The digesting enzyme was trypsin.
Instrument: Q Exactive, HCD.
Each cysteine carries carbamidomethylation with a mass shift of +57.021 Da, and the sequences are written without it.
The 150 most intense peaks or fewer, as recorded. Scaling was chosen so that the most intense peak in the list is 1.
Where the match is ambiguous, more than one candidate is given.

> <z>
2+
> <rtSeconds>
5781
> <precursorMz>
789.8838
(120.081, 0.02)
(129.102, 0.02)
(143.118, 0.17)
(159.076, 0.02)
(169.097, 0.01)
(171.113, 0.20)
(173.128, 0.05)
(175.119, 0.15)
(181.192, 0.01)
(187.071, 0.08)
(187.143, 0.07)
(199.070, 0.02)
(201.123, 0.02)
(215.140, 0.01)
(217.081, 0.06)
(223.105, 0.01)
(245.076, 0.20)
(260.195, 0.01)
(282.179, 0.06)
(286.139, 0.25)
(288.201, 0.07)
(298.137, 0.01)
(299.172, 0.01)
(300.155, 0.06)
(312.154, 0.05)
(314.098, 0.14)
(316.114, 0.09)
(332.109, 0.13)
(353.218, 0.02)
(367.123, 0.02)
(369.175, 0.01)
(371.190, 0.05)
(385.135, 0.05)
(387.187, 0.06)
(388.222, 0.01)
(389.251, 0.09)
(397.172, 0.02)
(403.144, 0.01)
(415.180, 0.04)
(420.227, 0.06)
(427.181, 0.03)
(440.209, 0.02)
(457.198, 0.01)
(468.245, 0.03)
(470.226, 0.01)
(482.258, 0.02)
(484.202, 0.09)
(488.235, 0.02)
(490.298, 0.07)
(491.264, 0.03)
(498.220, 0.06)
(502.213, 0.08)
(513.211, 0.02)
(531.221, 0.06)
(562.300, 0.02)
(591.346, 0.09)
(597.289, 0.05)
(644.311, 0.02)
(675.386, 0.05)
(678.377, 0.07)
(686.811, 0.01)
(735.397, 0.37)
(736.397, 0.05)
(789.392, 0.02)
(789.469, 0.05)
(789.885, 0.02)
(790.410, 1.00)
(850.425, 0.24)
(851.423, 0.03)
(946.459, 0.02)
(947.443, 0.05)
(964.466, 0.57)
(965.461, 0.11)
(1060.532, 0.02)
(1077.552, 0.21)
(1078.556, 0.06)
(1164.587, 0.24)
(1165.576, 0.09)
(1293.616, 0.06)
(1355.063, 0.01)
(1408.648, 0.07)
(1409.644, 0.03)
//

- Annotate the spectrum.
  175.119 = y1 +R | 288.201 = y2 +I | 389.251 = y3 +T | 490.298 = y4 +T | 591.346 = y5 +T | 678.377 = y6 +S | 735.397 = y7 +G | 850.425 = y8 +D | 964.466 = y9 +N | 1077.552 = y10 +I | 1164.587 = y11 +S | 1293.616 = y12 +E | 1408.648 = y13 +D | 171.113 = b2 +VA | 286.139 = b3 +D | 415.180 = b4 +E | 502.213 = b5 +S | 946.459 = y9-H2O | 947.443 = y9-NH3 | 1060.532 = y10-NH3 | 397.172 = b4-H2O | 484.202 = b5-H2O | 597.289 = b6-H2O | 143.118 = a2 | 387.187 = a4 | 789.885 = precursor(2+) | 159.076 = internal AD-CO | 173.128 = internal SI-CO | 187.071 = internal AD | 187.143 = internal TI-CO | 199.070 = internal ES-H2O | 201.123 = internal SI | 215.140 = internal TI | 217.081 = internal ES | 245.076 = internal DE | 314.098 = internal DES-H2O | 316.114 = internal ADE | 332.109 = internal DES | 403.144 = internal ADES | 736.397 = y7 M+1 | 851.423 = y8 M+1 | 965.461 = y9 M+1 | 1078.556 = y10 M+1 | 1409.644 = y13 M+1

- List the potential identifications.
  VADESINDGSTTTIR, 99%

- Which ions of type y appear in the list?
  y1, y2, y3, y4, y5, y6, y7, y8, y9, y10, y11, y12 and y13.

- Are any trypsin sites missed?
  Zero.

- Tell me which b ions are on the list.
  b2, b3, b4 and b5.

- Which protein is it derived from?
  Caffeoyl-CoA O-methyltransferase (TRIADDRAFT_33765, B3SD93, Trichoplax adhaerens), residues 174 to 188.